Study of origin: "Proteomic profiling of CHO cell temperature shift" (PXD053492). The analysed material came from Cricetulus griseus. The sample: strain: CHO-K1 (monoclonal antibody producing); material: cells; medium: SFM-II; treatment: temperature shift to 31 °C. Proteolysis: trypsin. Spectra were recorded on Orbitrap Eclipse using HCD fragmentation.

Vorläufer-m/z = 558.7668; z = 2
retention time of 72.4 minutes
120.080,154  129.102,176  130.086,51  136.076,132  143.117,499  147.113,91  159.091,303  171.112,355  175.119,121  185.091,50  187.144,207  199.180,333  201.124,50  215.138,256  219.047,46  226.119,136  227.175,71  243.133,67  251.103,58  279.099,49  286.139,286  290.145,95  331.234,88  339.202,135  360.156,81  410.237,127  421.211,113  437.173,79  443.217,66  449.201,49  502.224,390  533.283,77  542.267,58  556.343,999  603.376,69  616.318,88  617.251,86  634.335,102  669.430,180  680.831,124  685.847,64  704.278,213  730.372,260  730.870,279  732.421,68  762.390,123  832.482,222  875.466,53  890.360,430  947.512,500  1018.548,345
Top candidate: LLWSDPDDR, probability 99%
Modifications: none | Formula: C49H73N13O17 | Calculated monoisotopic mass: 1115.5247 Da | Bond coverage: 6 of 8 | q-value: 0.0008 | Order not shown by the fragments: P6-D7
Ions assigned:
120.080,154(?)  129.102,176(?)  130.086,51(?)  136.076,132(?)  143.117,499(?)  147.113,91(?)  159.091,303(Imm-W)  171.112,355(?)  175.119,121(y1)  185.091,50(?)  187.144,207(?)  199.180,333(a2)  201.124,50(?)  215.138,256(?)  219.047,46(?)  226.119,136(?)  227.175,71(b2)  243.133,67(?)  251.103,58(?)  279.099,49(?)  286.139,286(?)  290.145,95(y2)  331.234,88(?)  339.202,135(?)  360.156,81(?)  410.237,127(?)  421.211,113(?)  437.173,79(y7-NH3^2)  443.217,66(?)  449.201,49(?)  502.224,390(y4)  533.283,77(?)  542.267,58(?)  556.343,999(?)  603.376,69(?)  616.318,88(?)  617.251,86(y5)  634.335,102(?)  669.430,180(?)  680.831,124(?)  685.847,64(?)  704.278,213(y6)  730.372,260(?)  730.870,279(?)  732.421,68(?)  762.390,123(?)  832.482,222(?)  875.466,53(?)  890.360,430(y7)  947.512,500(?)  1018.548,345(?)